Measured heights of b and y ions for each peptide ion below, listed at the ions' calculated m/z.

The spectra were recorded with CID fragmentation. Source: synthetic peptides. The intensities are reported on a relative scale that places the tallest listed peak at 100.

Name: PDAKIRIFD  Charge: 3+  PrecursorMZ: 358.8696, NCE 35
134.045 10 y1
206.613 2 b4++
213.087 11 b2
263.155 3 b5++
281.113 15 y2
284.124 4 b3
332.195 3 y5++
341.206 100 b6++
396.242 3 y6++
397.748 6 b7++
412.219 2 b4
431.761 21 y7++
471.282 57 b8++
489.274 39 y8++
550.298 4 y4
663.382 4 y5

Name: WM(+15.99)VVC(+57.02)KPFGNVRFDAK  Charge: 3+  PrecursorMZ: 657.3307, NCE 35
218.150 9 y2
334.122 4 b2
433.190 3 b3
527.277 1 y9++
532.259 3 b4
561.267 2 b9++
575.804 5 y10++
618.289 2 b10++
636.346 29 y5
639.851 10 y11++
719.867 9 y12++
735.415 2 y6
745.873 1 b12++
769.401 17 y13++
818.935 44 y14++
820.384 13 b6
849.458 2 y7
876.921 100 b14++
892.453 8 y15++
906.479 1 y8
912.440 6 b15++
1053.548 3 y9
1150.600 3 y10

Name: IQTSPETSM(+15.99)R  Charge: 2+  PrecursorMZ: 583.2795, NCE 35
175.119 2 y1
242.150 36 b2
343.198 13 b3
368.668 5 y6++
409.186 4 y3
412.184 17 y7++
430.230 11 b4
462.708 1 y8++
510.234 6 y4
527.282 11 b5
639.277 2 y5
656.325 2 b6
736.329 52 y6
757.373 2 b7
823.361 29 y7
924.409 100 y8
991.440 2 b9

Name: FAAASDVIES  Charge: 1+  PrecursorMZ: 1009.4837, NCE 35
361.187 2 b4
448.219 1 b5
562.272 1 y5
563.246 9 b6
649.304 3 y6
662.314 49 b7
720.341 3 y7
775.398 74 b8
791.378 17 y8
862.415 1 y9
904.441 100 b9

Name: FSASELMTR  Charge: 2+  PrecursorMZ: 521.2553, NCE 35
175.119 11 y1
235.108 25 b2
260.649 1 y4++
276.167 17 y2
306.145 3 b3
368.687 2 y6++
393.177 7 b4
404.205 6 y7++
407.207 33 y3
447.721 2 y8++
635.304 8 b6
649.334 27 y5
736.366 54 y6
766.344 7 b7
807.403 100 y7
867.392 8 b8
894.435 19 y8